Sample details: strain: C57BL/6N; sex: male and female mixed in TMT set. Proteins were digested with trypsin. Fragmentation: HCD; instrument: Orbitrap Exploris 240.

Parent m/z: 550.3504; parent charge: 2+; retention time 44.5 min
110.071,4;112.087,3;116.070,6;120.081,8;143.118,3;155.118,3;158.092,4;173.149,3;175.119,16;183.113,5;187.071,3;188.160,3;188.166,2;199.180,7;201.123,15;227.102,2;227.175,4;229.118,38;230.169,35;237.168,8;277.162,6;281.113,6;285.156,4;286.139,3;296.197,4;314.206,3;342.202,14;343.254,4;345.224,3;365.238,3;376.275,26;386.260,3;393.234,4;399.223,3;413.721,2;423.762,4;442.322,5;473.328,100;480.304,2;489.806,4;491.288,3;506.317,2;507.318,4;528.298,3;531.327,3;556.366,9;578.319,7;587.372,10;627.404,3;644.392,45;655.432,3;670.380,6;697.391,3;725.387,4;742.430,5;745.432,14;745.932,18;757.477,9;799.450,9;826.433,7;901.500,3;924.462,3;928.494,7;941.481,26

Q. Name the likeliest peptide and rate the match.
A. VTLEALPK(tmt), good

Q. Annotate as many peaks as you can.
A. 473.328 (y_2), 230.169 (cleaved tag), 376.275 (y_1), 201.123 (b_2), 183.113 (b_2-H2O), 296.197 (b_3-H2O), 314.206 (b_3)

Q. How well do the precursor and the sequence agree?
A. That is an error of +1.0 ppm, since the calculated m/z is 550.3499.